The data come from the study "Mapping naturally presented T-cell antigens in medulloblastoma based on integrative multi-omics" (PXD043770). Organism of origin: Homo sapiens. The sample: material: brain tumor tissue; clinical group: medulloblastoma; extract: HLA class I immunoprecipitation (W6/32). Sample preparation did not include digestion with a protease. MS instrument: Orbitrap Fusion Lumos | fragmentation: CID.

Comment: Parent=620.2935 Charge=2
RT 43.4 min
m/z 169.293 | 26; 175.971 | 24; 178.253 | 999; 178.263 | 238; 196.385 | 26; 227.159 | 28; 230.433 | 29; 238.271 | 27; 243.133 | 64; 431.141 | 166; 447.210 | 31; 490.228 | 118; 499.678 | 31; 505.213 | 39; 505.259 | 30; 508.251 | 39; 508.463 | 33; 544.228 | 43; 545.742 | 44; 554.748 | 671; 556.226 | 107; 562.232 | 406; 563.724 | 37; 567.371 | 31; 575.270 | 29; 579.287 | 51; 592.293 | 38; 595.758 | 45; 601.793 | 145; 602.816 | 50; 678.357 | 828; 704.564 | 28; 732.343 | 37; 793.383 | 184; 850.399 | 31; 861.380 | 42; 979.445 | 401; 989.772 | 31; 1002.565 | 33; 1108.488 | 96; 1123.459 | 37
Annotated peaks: y4 447.210; y5 +D 562.232; y7 +AV 732.343; y8 +E 861.380; b4 508.251; b5 +A 579.287; b6 +V 678.357; b7 +D 793.383; b8 +G 850.399; b9 +E 979.445; b9(2+) 490.228; b10 +E 1108.488; b10(2+) 554.748; y2-H2O 243.133; y5-H2O 544.228; b10-H2O(2+) 545.742; internal-DGEE 431.141
Best hit: HQIEAVDGEEL (confidence 0.99)
Monoisotopic mass: 1238.5779 Da | Precursor error: -4.4 ppm | Explained intensity: 60% | Bond coverage: 8 of 10 | From protein: Prenylated Rab acceptor protein 1 (RABAC1, Q9UI14) | Residues: 170-180 | Neutral mass: 1238.572 Da